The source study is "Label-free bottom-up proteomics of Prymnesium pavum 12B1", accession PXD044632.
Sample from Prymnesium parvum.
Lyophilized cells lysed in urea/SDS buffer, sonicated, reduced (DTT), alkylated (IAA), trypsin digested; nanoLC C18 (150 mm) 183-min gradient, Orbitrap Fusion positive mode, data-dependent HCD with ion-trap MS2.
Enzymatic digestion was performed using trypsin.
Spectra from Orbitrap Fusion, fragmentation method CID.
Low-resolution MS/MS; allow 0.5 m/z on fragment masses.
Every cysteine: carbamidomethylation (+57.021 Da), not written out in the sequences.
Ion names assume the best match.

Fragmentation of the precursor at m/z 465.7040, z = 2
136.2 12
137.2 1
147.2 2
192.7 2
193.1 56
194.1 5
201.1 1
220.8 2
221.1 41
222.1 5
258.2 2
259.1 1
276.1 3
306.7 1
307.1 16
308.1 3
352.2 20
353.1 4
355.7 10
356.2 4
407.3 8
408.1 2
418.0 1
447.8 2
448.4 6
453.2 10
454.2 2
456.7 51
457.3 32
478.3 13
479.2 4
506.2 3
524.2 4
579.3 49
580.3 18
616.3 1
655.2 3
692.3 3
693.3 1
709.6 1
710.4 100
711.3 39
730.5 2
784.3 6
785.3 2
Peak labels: 147.2 = y1; 276.1 = y2; 407.3 = y3; 478.3 = y4; 579.3 = y5; 710.4 = y6; 355.7 = y6++; 221.1 = b2; 352.2 = b3; 453.2 = b4; 524.2 = b5; 655.2 = b6; 784.3 = b7; 692.3 = y6-H2O; 506.2 = b5-H2O; 193.1 = a2; 456.7 = p-H2O++; 136.2 = imm. Y; 353.1 = b3 13C; 408.1 = y3 13C; 454.2 = b4 13C; 479.2 = y4 13C; 580.3 = y5 13C; 711.3 = y6 13C; 785.3 = b7 13C
Peptide call: GYMTAMEK, probability 99%
Modified residues: none
Formula: C39H63N9O13S2
Backbone bonds with an ion: 6 of 7
Source protein: Acetohydroxy-acid reductoisomerase (AB1Y20_017061, A0AB34I7U5)